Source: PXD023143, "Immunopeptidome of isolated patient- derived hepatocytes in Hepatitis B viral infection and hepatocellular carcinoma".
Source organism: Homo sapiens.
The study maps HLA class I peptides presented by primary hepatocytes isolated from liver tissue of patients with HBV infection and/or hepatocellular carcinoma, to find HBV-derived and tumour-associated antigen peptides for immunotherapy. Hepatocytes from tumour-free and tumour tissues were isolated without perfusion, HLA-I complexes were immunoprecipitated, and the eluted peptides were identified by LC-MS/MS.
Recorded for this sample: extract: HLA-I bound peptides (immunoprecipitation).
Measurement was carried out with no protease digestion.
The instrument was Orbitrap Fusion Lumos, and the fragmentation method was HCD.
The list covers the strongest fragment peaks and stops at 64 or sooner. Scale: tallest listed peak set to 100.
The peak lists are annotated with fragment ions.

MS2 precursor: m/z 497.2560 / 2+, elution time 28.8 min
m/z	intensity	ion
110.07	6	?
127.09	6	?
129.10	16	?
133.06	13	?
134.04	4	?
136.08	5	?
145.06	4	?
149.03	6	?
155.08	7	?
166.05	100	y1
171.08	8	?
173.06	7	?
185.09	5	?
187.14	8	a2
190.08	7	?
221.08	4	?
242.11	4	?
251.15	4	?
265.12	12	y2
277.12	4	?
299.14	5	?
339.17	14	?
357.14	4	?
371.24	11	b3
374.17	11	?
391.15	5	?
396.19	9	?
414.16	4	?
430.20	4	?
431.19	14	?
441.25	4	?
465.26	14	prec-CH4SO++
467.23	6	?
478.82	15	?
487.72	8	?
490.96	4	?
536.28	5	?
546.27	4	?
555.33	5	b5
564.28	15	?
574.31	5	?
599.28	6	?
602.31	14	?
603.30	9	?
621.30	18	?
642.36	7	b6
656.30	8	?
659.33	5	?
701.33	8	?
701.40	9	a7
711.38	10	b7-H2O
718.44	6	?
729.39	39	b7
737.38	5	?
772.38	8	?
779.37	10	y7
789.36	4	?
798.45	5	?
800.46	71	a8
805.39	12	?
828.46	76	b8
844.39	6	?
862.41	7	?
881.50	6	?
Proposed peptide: TIRPSSSVM[+15.9949]
Conf.: confident
Formula: C40H72N12O15S
Mass error: +1.4 ppm
Explained intensity: 50%
Bonds covered: 6 of 8
Neutral mass: 992.497 Da